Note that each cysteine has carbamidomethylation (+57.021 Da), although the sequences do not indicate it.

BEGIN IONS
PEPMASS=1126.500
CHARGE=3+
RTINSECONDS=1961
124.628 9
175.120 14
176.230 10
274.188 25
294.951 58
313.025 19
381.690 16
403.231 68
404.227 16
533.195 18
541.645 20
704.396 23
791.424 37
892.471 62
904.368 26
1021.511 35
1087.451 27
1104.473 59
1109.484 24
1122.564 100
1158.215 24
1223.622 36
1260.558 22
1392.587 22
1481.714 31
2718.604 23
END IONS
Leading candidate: SDNESKNETVSSNSSNNTGNSTTETSSTLEVR as its M+1 isotope (confidence 85%)
PTMs: none; Calculated mass: 3375.4782 Da; Share of listed intensity explained: 69%; Cleavages seen: 13 of 31; Protein: Spermatid perinuclear RNA-binding protein (STRBP, Q96SI9); Residues: 470-501; Measured neutral mass: 3376.478 Da (M+1 peak); Order not shown by the fragments: S1-E8, T9-V10, S11-N13, S14-T18, G19-S21, S27-L29
Fragment assignments: y1 (175.120) | y2 (274.188) | y3 (403.231) | y6 (704.396) | y7 (791.424) | y8 (892.471) | b8 (904.368) | y9 (1021.511) | b10-NH3 (1087.451) | b10 (1104.473) | y10 (1122.564) | y11 (1223.622) | b13 (1392.587) | y14 (1481.714)

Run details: The specimen is from Homo sapiens. The proteins were cleaved with trypsin. The spectra were recorded with HCD fragmentation.